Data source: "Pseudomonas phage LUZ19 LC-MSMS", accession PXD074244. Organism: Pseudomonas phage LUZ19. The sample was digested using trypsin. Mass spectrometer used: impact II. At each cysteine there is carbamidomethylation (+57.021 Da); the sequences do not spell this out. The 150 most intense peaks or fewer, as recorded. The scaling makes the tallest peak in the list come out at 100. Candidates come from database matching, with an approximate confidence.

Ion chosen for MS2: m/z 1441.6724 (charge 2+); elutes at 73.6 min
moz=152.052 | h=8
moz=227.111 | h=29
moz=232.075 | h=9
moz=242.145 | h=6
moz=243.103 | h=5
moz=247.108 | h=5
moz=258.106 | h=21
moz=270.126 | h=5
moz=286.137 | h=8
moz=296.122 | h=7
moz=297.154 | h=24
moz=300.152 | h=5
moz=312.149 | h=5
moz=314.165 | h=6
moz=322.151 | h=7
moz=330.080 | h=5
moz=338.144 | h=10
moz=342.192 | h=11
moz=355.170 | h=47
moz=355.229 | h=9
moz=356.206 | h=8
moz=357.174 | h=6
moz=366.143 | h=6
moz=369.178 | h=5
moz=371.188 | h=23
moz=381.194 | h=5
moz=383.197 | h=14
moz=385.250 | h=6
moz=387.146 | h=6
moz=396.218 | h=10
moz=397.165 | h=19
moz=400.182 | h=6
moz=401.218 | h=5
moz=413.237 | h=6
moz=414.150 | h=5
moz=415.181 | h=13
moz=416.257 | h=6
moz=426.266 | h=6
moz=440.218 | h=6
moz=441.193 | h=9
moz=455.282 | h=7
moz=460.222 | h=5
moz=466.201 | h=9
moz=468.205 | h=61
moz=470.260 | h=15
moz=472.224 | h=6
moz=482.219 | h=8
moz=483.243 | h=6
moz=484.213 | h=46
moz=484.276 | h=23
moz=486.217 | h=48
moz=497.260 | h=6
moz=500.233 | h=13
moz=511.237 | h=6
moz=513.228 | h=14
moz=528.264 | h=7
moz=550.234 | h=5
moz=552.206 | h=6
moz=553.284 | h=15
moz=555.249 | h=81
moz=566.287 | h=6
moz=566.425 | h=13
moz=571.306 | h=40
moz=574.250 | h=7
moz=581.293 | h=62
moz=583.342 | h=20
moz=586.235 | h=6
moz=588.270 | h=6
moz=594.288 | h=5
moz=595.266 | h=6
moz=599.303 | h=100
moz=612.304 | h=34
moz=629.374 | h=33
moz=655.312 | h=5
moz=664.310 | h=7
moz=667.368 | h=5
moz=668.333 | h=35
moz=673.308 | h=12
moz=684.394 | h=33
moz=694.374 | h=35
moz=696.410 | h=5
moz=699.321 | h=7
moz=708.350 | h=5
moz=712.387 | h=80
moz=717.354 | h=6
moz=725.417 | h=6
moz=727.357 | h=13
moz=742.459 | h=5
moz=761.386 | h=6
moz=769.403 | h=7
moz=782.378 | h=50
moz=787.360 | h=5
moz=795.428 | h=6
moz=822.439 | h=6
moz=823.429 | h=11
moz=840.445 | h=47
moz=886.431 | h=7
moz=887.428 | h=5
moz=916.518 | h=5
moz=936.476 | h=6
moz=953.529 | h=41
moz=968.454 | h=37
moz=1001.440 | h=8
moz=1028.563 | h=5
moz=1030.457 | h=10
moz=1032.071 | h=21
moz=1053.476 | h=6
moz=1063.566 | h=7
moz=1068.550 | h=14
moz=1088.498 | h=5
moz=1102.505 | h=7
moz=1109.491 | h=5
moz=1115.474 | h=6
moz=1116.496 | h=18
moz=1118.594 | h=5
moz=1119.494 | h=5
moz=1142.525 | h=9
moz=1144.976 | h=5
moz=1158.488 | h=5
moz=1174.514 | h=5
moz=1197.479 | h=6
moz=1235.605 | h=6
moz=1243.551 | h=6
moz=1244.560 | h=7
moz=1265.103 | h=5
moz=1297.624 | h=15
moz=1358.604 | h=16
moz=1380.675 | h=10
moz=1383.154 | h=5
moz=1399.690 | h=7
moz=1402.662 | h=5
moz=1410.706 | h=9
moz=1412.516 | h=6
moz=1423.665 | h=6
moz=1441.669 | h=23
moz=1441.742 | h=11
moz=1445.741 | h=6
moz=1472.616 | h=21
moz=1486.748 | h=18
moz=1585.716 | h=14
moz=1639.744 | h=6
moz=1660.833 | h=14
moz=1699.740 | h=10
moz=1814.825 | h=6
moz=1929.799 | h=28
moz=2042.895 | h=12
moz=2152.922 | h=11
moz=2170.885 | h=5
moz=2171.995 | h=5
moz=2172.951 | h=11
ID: EVGEALIQIDDNLDNQM[+15.9949]WNLAEQAH
Chance of being right: 0.99
Modifications: oxidation on M17
Chemical formula: C122H188N34O45S
Calculated mass: 2881.3189 Da
Intensity explained: 58%
Backbone bonds with an ion: 20 of 24
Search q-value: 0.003
Protein match: Internal virion protein (gp35, A9J7C2)
Protein positions: 107-131
Protein's organism: Pseudomonas phage
Precursor neutral mass: 2881.330 Da
Peptide ends: one end was not made by the enzyme
Ions assigned: 227.111 [y2], 258.106 [internal EQ], 286.137 [b3], 338.144 [y3-NH3], 355.170 [y3], 357.174 [internal QID], 371.188 [internal GEAL], 397.165 [b4-H2O], 400.182 [internal AEQA], 415.181 [b4], 426.266 [internal ALIQ], 466.201 [y4-H2O], 468.205 [b5-H2O], 470.260 [internal IQID], 484.213 [y4], 486.217 [b5], 555.249 [y5], 571.306 [a6], 581.293 [b6-H2O], 599.303 [b6], 668.333 [y6], 684.394 [a7], 694.374 [b7-H2O], 712.387 [b7], 782.378 [y7], 822.439 [b8-H2O], 823.429 [b8-NH3], 840.445 [b8], 953.529 [b9], 968.454 [y8], 1068.550 [b10], 1115.474 [y9], 1142.525 [y19^2], 1243.551 [y10], 1244.560 [y10 13C], 1297.624 [b12], 1410.706 [b13], 1441.669 [prec^2], 1472.616 [y12], 1585.716 [y13], 1699.740 [y14], 1929.799 [y16], 2042.895 [y17], 2152.922 [y18-H2O]